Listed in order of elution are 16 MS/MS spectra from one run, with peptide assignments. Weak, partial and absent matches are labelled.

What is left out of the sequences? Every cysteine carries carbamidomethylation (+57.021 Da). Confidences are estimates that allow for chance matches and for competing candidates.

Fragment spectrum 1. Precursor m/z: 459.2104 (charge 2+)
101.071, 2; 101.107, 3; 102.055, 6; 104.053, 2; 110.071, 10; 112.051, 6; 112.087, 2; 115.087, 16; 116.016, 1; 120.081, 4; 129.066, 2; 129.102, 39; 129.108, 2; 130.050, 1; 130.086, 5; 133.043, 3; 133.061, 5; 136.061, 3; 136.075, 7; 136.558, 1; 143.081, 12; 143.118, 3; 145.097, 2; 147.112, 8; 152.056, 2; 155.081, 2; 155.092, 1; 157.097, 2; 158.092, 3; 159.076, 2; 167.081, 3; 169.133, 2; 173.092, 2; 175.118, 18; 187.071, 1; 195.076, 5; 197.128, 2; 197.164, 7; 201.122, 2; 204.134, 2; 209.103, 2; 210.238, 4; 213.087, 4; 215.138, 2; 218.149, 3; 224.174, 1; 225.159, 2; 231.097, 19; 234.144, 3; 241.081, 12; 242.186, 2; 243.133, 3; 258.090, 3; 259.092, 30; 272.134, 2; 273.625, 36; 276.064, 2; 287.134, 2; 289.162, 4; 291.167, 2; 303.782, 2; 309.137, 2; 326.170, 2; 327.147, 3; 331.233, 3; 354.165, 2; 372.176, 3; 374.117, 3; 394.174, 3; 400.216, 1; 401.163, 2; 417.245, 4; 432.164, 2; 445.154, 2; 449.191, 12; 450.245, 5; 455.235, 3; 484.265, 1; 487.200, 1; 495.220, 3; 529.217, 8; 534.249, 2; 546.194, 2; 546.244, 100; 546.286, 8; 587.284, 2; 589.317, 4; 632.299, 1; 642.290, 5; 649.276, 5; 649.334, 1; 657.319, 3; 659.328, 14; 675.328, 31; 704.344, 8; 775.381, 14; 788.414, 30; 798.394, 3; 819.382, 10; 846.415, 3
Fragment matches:
  102.055 a1+
  112.087 imm R-NH3
  133.043 imm C(cam)
  158.092 y1-NH3+
  175.118 y1+
  215.138 int EI-CO
  231.097 a2+
  241.081 b2-H2O+
  243.133 int EI
  258.090 int PC
  259.092 b2+
  272.134 y2-NH3+
  273.625 y4++
  289.162 y2+
  354.165 b3-H2O+
  372.176 b3+
  432.164 y3-NH3+
  449.191 y3+
  529.217 y4-NH3+
  546.244 y4+
  659.328 y5+
Top hit: EEIPCNR (prob. 99%)

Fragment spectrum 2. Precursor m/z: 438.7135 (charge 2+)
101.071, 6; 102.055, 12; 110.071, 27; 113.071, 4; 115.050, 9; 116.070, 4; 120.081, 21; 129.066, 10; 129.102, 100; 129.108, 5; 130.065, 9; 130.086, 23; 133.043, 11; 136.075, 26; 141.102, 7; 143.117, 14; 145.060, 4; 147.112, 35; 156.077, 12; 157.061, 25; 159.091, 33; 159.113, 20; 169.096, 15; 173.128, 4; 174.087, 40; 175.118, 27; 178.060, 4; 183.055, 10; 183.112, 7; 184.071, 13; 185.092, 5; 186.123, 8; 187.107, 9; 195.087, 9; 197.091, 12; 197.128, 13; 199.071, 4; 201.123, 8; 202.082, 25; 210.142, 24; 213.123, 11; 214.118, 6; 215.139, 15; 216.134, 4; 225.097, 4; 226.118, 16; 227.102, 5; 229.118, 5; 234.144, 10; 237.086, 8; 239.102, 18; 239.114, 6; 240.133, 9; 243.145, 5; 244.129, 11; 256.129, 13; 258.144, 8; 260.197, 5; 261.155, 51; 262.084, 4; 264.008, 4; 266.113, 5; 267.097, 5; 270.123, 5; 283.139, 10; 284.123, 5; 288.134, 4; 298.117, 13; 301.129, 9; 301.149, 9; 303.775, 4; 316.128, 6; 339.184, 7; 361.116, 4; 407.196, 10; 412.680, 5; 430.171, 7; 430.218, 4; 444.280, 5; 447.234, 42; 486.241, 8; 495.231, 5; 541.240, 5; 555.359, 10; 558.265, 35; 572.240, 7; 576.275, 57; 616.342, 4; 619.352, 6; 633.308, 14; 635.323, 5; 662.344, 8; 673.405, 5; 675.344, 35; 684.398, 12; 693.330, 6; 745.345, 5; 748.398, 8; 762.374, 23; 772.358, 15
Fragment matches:
  102.055 imm E
  129.102 y1-H2O+
  130.086 y1-NH3+
  147.112 y1+
  159.091 imm W
  174.087 a2+
  184.071 b2-H2O+
  202.082 b2+
  243.145 y2-H2O+
  244.129 y2-NH3+
  261.155 y2+
  283.139 b3-H2O+
  284.123 b3-NH3+
  301.149 b3+
  430.171 int EWN
  447.234 y3+
  558.265 y4-H2O+
  576.275 y4+
  675.344 y5+
  745.345 y6-NH3+
  762.374 y6+
Top hit: NSVEWNK (prob. 99%)

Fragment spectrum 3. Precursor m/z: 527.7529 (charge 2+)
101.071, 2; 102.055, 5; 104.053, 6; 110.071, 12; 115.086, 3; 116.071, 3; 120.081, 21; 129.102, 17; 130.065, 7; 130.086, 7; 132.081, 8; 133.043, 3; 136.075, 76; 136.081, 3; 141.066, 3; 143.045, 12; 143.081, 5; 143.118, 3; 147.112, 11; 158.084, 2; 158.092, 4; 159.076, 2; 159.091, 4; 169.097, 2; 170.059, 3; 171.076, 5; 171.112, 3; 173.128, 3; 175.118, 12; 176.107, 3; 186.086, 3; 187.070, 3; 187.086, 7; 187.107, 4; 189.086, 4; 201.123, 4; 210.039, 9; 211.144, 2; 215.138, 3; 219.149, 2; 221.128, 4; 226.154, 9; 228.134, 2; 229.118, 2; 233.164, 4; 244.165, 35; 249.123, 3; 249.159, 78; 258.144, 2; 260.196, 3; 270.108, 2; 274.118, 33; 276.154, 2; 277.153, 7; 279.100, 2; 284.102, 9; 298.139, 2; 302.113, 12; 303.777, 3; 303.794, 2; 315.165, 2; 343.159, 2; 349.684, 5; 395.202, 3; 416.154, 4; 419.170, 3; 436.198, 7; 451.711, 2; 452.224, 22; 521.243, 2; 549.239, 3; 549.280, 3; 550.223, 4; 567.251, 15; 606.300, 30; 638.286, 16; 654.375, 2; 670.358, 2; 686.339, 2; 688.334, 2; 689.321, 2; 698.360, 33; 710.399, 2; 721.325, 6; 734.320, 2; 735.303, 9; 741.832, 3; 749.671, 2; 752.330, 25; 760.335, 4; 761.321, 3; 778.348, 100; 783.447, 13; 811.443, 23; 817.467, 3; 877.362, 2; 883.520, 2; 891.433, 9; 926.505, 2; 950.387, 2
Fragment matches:
  133.043 imm C(cam)
  136.075 imm Y
  158.092 y1-NH3+
  175.118 y1+
  249.159 a2+
  277.153 b2+
  343.159 int IGDG
  419.170 y3-NH3+
  436.198 y3+
  549.280 y4+
  606.300 y5+
  721.325 y6+
  760.335 y7-H2O+
  761.321 y7-NH3+
  778.348 y7+
  891.433 y8+
Top hit: YIGDGITCR (prob. 99%)

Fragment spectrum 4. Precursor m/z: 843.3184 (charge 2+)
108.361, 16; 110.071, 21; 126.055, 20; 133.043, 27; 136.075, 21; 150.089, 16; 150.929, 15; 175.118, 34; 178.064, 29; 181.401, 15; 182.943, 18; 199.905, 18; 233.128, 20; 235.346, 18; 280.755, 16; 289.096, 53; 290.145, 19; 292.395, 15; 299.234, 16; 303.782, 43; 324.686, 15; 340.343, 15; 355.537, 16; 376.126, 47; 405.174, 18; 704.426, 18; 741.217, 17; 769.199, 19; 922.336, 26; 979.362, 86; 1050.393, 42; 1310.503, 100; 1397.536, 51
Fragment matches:
  133.043 a1+
  136.075 imm Y
  175.118 y1+
  289.096 b2+
  290.145 y2+
  376.126 b3+
  405.174 y3+
  922.336 y7+
  979.362 y8+
  1050.393 y9+
  1310.503 y11+
  1397.536 y12+
Top hit: CQSPYAGPMCEDDR (prob. 99%)

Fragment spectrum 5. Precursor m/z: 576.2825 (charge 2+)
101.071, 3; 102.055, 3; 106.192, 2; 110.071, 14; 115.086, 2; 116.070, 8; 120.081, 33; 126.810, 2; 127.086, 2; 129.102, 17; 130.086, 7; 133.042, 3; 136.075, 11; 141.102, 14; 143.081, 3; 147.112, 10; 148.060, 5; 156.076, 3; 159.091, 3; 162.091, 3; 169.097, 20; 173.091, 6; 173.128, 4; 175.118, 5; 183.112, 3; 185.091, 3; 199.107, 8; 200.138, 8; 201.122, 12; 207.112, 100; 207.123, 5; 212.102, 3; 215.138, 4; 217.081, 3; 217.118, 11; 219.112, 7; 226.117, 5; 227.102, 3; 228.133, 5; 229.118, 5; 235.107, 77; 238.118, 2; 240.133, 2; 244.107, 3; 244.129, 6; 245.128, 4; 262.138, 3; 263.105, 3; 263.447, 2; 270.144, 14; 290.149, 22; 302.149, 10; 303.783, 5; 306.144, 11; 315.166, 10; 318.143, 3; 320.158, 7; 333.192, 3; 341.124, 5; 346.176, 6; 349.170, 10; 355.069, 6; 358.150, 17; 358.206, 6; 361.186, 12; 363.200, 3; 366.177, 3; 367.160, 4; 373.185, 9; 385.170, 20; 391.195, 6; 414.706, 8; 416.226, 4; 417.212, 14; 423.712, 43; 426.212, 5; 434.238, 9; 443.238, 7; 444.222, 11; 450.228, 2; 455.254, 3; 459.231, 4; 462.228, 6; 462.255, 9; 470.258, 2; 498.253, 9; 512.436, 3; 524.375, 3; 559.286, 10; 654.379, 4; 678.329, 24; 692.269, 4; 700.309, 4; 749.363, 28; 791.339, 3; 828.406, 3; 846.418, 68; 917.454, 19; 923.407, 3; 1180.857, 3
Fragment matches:
  120.081 imm F
  129.102 y1-H2O+
  130.086 y1-NH3+
  141.102 int AP-CO
  147.112 y1+
  169.097 int AP
  173.091 int AT
  173.128 int IS-CO
  183.112 int IS-H2O
  201.122 int IS
  207.112 a2+
  217.081 int TD
  219.112 int FA
  229.118 int DI
  235.107 b2+
  240.133 int APA
  244.129 y2-H2O+
  262.138 y2+
  270.144 int PAT
  306.144 b3+
  349.170 y3+
  366.177 y7-H2O++
  385.170 int PATD
  414.706 y8-H2O++
  423.712 y8++
  450.228 y9-H2O++
  459.231 y9++
  462.255 y4+
  498.253 int PATDI
  678.329 y6+
  749.363 y7+
  828.406 y8-H2O+
  846.418 y8+
  917.454 y9+
Top hit: SFAPATDISDK (prob. 99%)

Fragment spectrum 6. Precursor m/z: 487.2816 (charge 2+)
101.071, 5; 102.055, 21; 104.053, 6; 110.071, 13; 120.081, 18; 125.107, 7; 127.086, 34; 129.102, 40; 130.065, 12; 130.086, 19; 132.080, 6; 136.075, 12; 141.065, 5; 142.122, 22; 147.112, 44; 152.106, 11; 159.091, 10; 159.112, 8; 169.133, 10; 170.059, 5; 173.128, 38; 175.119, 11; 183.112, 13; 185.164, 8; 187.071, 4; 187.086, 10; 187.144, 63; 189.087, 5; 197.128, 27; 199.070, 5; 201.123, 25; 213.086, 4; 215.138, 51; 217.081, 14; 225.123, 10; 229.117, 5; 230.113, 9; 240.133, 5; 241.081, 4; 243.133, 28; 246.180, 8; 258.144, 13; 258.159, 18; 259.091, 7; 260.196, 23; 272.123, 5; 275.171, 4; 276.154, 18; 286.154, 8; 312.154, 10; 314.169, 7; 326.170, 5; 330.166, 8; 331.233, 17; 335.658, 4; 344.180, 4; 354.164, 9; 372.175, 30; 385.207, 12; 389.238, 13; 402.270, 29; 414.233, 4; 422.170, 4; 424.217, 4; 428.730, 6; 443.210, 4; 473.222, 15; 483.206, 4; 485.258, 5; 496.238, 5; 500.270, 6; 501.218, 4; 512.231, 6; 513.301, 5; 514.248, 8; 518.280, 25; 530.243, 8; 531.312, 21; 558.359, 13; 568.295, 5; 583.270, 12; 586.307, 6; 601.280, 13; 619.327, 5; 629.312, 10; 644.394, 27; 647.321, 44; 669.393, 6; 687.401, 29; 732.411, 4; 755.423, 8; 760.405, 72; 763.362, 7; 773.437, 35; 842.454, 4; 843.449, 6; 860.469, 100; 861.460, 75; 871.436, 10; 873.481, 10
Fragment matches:
  102.055 imm E
  129.102 y1-H2O+
  130.086 y1-NH3+
  147.112 y1+
  173.128 a2+
  183.112 b2-H2O+
  201.123 b2+
  260.196 y2+
  272.123 int EAA
  312.154 b3-H2O+
  314.169 int LEA
  330.166 b3+
  331.233 y3+
  354.164 int ELE-H2O
  372.175 int ELE
  385.207 int LEAA
  402.270 y4+
  443.210 int ELEA
  513.301 y5-H2O+
  531.312 y5+
  644.394 y6+
  755.423 y7-H2O+
  773.437 y7+
  842.454 y8-H2O+
  843.449 y8-NH3+
  860.469 y8+
Top hit: ISELEAALK (prob. 99%)

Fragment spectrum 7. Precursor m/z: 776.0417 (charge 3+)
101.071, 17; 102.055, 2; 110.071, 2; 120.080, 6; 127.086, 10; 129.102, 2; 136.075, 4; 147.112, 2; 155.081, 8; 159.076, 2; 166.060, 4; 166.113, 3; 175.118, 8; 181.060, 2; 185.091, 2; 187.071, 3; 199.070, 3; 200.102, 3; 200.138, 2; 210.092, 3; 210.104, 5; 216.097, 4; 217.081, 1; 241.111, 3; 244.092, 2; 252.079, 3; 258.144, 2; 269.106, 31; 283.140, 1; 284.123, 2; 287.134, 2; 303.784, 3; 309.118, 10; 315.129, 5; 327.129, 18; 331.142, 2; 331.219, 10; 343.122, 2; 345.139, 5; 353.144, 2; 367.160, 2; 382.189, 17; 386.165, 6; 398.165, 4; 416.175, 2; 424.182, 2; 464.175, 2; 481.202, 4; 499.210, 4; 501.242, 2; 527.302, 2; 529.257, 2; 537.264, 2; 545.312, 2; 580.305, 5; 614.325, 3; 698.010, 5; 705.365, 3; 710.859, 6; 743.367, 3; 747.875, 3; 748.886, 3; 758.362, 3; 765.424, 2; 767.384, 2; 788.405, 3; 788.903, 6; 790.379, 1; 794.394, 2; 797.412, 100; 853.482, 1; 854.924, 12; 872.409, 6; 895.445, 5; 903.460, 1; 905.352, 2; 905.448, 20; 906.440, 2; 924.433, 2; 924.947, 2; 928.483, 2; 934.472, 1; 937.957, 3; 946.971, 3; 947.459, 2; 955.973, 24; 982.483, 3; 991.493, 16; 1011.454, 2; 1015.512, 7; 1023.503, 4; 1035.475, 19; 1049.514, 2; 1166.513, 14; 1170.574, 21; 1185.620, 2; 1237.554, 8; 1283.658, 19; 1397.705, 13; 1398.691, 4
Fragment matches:
  101.071 imm Q
  102.055 a1+
  120.080 imm F
  166.113 y2++
  175.118 y1+
  185.091 int PS
  199.070 b2-H2O+
  200.102 int QA
  216.097 int SQ
  217.081 b2+
  287.134 int SQA
  327.129 b3-H2O+
  331.219 y2+
  345.139 b3+
  398.165 b4-H2O+
  416.175 b4+
  499.210 b5-H2O+
  527.302 y4-H2O+
  545.312 y4+
  705.365 y12++
  748.886 y13++
  788.405 y14-H2O++
  788.903 y14-NH3++
  790.379 y6-NH3+
  797.412 y14++
  854.924 y15++
  903.460 y7-NH3+
  905.448 y16++
  946.971 y17-H2O++
  947.459 y17-NH3++
  955.973 y17++
  982.483 y18-H2O++
  991.493 y18++
Top hit: ESQATTDPSSSTTLIFDVDRR (prob. 99%)

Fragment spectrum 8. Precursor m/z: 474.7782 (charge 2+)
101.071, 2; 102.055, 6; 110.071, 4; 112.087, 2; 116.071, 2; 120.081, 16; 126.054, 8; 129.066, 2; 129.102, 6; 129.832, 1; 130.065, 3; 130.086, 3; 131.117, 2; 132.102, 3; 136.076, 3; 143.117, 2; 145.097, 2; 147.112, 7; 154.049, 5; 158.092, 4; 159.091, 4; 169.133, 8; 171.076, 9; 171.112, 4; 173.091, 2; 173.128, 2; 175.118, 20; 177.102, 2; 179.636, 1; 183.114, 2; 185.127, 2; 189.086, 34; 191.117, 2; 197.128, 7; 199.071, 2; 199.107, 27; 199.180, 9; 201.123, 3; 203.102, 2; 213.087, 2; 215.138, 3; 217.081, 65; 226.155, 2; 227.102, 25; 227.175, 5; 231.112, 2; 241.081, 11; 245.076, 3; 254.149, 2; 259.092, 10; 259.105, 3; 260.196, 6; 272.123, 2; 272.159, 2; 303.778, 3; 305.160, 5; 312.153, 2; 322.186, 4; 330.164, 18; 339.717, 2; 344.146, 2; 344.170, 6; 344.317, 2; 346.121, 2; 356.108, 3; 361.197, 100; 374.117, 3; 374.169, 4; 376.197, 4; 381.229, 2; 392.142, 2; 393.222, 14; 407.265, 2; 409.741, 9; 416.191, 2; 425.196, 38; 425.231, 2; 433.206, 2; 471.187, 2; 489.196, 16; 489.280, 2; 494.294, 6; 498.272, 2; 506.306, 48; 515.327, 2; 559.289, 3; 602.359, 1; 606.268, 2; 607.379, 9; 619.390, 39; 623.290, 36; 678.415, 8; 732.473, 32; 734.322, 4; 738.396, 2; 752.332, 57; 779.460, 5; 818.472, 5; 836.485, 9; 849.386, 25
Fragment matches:
  102.055 imm E
  112.087 imm R-NH3
  120.081 imm F
  158.092 y1-NH3+
  175.118 y1+
  189.086 a2+
  199.071 b2-H2O+
  217.081 b2+
  305.160 y2-NH3+
  312.153 b3-H2O+
  322.186 y2+
  330.164 b3+
  376.197 y3-NH3+
  393.222 y3+
  489.280 y4-NH3+
  506.306 y4+
  602.359 y5-NH3+
  619.390 y5+
  732.473 y6+
Top hit: SELIIAFR (prob. 99%)

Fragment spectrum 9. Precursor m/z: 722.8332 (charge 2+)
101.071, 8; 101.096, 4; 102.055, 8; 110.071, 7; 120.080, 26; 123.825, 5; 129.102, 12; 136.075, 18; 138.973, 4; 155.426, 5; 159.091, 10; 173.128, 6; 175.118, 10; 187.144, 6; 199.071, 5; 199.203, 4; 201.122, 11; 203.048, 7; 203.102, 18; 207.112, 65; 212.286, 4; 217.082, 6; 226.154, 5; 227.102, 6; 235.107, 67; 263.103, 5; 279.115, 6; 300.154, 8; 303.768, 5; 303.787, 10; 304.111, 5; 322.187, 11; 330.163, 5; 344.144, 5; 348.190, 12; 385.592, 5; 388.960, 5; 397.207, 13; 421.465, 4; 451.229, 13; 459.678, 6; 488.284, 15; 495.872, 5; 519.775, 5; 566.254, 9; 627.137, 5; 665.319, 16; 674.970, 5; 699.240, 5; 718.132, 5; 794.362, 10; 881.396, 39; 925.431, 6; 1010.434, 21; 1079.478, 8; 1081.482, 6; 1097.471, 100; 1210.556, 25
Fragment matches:
  102.055 imm E
  120.080 imm F
  173.128 int IS-CO
  175.118 y1+
  199.071 int SE-H2O
  201.122 int IS
  207.112 a2+
  217.082 int SE
  235.107 b2+
  304.111 int SES
  322.187 y2+
  330.163 int ISE
  344.144 int EVD
  348.190 b3+
  451.229 y3+
  566.254 y4+
  665.319 y5+
  794.362 y6+
  881.396 y7+
  1010.434 y8+
  1097.471 y9+
  1210.556 y10+
Top hit: SFISESEVDEFR (prob. 99%)

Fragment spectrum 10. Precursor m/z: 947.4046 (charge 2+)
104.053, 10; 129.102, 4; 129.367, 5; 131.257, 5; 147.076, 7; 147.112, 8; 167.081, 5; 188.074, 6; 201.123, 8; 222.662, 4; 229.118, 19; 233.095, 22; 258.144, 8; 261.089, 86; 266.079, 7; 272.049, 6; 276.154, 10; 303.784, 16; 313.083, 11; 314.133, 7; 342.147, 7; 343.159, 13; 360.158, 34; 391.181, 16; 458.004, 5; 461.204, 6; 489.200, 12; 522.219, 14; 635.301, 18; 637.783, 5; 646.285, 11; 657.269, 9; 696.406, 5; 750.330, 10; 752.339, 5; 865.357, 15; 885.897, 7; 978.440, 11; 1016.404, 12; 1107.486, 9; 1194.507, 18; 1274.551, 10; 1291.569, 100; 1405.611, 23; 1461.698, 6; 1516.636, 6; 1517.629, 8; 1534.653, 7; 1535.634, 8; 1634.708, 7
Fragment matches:
  104.053 imm M
  129.102 y1-H2O+
  147.112 y1+
  201.123 int EV-CO
  229.118 int EV
  233.095 a2+
  258.144 y2-H2O+
  261.089 b2+
  276.154 y2+
  314.133 int PSE
  342.147 b3-H2O+
  343.159 int VEN
  360.158 b3+
  391.181 y3+
  461.204 a4+
  489.200 b4+
  522.219 y4+
  635.301 y5+
  646.285 y11++
  657.269 int PSELDD
  750.330 y6+
  865.357 y7+
  978.440 y8+
  1107.486 y9+
  1194.507 y10+
  1274.551 y11-NH3+
  1291.569 y11+
  1405.611 y12+
  1516.636 y13-H2O+
  1517.629 y13-NH3+
  1534.653 y13+
Top hit: MEVENPSELDDLMDEK (prob. 99%)

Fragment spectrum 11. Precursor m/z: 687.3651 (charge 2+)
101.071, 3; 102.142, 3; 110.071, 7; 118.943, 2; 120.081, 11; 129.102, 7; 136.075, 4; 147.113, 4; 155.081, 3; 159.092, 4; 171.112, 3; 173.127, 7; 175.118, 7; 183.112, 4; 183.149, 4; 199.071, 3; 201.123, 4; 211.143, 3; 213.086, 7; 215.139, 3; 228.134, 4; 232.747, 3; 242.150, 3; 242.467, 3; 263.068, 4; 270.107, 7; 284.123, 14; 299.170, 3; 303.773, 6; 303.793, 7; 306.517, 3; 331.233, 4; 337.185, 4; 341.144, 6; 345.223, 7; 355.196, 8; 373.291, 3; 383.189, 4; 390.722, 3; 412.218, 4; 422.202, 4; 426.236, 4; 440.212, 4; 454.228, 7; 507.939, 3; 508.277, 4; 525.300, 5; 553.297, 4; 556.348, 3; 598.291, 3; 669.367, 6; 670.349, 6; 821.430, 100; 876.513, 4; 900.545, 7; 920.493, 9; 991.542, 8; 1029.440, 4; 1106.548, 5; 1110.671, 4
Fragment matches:
  120.081 imm F
  155.081 int GP
  171.112 b2+
  173.127 int TV-CO
  175.118 y1+
  183.112 int TV-H2O
  201.123 int TV
  213.086 int PD
  270.107 int GPD
  284.123 int PDA
  341.144 int GPDA
  355.196 a4+
  383.189 b4+
  454.228 b5+
  525.300 a6+
  553.297 b6+
  821.430 y7+
  920.493 y8+
  991.542 y9+
  1106.548 y10+
Top hit: LGPDAVPMTVFAR (prob. 99%)

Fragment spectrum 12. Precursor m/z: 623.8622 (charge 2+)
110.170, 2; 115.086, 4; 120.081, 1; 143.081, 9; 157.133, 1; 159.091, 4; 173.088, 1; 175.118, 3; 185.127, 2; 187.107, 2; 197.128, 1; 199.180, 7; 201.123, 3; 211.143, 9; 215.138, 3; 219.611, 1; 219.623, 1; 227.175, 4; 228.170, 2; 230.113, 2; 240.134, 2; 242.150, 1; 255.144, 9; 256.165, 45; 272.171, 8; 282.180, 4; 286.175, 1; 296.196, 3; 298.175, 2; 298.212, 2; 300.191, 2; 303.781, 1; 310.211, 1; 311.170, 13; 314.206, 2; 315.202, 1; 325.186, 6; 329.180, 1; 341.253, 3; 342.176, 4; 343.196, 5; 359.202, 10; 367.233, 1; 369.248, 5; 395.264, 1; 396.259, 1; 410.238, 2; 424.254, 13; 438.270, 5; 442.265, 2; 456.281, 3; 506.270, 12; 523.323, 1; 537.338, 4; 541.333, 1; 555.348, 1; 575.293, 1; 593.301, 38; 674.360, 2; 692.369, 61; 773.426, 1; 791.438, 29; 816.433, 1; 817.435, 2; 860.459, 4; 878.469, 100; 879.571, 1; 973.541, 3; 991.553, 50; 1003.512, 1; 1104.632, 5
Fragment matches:
  115.086 a2+
  120.081 imm F
  143.081 b2+
  157.133 int AI-CO
  175.118 y1+
  185.127 int AI
  187.107 int SV
  199.180 int IL-CO
  201.123 int LS
  227.175 int IL
  228.170 a3+
  255.144 y2-NH3+
  256.165 b3+
  272.171 y2+
  282.180 int LSV-H2O
  286.175 int SVV
  296.196 int ILS-H2O
  298.212 int AIL
  300.191 int LSV
  314.206 int ILS
  341.253 a4+
  342.176 y3-NH3+
  359.202 y3+
  369.248 b4+
  438.270 b5-H2O+
  456.281 b5+
  506.270 y4+
  537.338 b6-H2O+
  555.348 b6+
  575.293 y5-H2O+
  593.301 y5+
  674.360 y6-H2O+
  692.369 y6+
  773.426 y7-H2O+
  791.438 y7+
  860.459 y8-H2O+
  878.469 y8+
  973.541 y9-H2O+
  991.553 y9+
  1104.632 y10+
Top hit: AAILSVVSFSPR (prob. 99%)

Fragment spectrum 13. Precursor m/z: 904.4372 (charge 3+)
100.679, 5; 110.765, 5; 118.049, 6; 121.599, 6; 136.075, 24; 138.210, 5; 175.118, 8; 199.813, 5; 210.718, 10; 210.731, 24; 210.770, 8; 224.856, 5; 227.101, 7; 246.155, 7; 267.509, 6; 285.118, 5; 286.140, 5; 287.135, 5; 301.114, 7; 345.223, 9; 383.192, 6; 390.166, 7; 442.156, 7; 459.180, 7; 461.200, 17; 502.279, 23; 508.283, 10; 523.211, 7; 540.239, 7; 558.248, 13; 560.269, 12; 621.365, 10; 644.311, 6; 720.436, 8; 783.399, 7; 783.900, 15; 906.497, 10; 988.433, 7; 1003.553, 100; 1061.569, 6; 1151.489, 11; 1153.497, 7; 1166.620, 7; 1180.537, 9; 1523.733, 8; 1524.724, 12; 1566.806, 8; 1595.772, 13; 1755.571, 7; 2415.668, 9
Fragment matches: -
Top hit: no peptide assigned

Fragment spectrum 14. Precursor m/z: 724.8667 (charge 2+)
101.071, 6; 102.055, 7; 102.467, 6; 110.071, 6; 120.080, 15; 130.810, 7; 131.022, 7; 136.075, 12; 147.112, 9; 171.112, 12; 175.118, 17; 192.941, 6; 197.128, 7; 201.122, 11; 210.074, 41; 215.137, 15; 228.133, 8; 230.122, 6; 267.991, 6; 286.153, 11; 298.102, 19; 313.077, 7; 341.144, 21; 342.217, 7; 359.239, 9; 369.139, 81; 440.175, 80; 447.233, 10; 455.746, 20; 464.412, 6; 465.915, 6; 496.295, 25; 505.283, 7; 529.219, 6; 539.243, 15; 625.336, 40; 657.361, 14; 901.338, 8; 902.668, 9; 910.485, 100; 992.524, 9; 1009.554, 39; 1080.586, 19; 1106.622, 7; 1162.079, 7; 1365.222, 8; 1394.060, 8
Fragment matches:
  101.071 imm Q
  102.055 imm E
  110.071 imm H
  171.112 int AV
  175.118 y1+
  286.153 int VW
  298.102 b3+
  341.144 a4+
  359.239 y3+
  369.139 b4+
  440.175 b5+
  447.233 y7-NH3++
  455.746 y7++
  496.295 y4+
  505.283 y8++
  539.243 b6+
  625.336 y5+
  910.485 y7+
  992.524 y8-NH3+
  1009.554 y8+
  1080.586 y9+
Top hit: [Gln->pyro-Glu]-QDAAAVWVEHIAR (prob. 99%)

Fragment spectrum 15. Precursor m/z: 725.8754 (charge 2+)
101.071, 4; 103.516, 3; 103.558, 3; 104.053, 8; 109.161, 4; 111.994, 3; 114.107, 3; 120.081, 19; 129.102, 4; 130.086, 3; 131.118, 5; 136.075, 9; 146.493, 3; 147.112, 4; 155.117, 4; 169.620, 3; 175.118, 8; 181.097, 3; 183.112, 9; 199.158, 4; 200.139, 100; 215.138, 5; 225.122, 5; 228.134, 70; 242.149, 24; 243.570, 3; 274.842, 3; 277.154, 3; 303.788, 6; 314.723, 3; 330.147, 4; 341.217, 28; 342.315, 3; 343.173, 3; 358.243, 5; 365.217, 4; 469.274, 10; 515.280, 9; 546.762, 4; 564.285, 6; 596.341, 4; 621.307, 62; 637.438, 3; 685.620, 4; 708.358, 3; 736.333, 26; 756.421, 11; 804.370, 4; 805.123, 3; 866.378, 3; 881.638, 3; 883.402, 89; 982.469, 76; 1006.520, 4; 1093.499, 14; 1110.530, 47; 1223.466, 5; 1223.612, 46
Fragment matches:
  101.071 imm Q
  120.081 imm F
  175.118 y1+
  200.139 a2+
  228.134 b2+
  242.149 int LQ
  341.217 b3+
  343.173 y3-NH3+
  469.274 b4+
  546.762 y10-H2O++
  564.285 y5+
  621.307 y6+
  736.333 y7+
  866.378 y8-NH3+
  883.402 y8+
  982.469 y9+
  1093.499 y10-NH3+
  1110.530 y10+
  1223.612 y11+
Top hit: NILQVFDGGFNAR (prob. 99%)

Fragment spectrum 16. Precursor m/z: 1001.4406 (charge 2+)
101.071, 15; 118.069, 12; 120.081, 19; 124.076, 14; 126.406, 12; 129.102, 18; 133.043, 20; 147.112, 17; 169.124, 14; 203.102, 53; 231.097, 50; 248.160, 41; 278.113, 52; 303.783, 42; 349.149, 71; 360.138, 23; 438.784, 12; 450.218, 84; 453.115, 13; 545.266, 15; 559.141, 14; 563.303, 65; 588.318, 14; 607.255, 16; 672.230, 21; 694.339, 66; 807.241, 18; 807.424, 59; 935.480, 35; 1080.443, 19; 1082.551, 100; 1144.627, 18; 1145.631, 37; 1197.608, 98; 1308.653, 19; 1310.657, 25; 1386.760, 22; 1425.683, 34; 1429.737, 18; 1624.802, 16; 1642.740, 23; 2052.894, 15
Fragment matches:
  101.071 imm Q
  120.081 imm F
  129.102 y1-H2O+
  133.043 imm C(cam)
  147.112 y1+
  203.102 a2+
  231.097 b2+
  248.160 y2+
  360.138 b3+
  450.218 y4+
  563.303 y5+
  694.339 y6+
  807.241 b7+
  807.424 y7+
  935.480 y8+
  1082.551 y9+
  1310.657 y11+
  1425.683 y12+
  1642.740 y14+
Top hit: TEEGCDDIFQLMISDTK (prob. 99%)

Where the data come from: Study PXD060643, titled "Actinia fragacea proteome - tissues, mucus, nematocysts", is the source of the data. The sample comes from Actinia fragacea. Enzymatic digestion was performed using trypsin. Instrument and fragmentation method: Q Exactive HF, HCD.